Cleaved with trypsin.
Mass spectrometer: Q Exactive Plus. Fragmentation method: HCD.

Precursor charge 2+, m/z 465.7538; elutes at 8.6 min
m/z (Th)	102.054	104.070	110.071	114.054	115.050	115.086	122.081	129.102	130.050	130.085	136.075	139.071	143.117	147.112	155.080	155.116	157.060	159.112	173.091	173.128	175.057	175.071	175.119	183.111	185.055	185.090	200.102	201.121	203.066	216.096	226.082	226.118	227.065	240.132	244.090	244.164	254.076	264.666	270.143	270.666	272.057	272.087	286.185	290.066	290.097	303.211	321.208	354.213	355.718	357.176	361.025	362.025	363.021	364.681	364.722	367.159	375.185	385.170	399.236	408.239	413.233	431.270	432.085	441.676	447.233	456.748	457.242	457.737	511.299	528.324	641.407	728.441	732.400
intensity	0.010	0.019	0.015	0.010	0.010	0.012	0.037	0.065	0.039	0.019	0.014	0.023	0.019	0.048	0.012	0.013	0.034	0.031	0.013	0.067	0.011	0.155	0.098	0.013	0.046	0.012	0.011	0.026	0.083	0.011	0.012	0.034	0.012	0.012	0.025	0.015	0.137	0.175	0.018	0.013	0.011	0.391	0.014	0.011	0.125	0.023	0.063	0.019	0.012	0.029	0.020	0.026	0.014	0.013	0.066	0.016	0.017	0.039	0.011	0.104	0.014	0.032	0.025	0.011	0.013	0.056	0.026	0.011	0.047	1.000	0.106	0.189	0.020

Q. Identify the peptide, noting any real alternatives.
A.
- DSSLPQKR: 99%

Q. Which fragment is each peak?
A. {"int(SL-CO)": 173.128, "a_2": 175.071, "y_1": 175.119, "int(SL-H2O)": 183.111, "b_2-H2O": 185.055, "int(SL)": 201.121, "b_2": 203.066, "int(PQ)": 226.118, "y_4 2+": 264.666, "b_3-H2O": 272.087, "y_2-NH3": 286.185, "b_3": 290.097, "y_2": 303.211, "y_5 2+": 321.208, "int(PQK)": 354.213, "y_6-H2O 2+": 355.718, "y_6 2+": 364.722, "b_4-H2O": 385.170, "y_7-H2O 2+": 399.236, "y_7 2+": 408.239, "y_3": 431.270, "precursor-H2O 2+": 456.748, "precursor-NH3 2+": 457.242, "y_4-NH3": 511.299, "y_4": 528.324, "y_5": 641.407, "y_6": 728.441}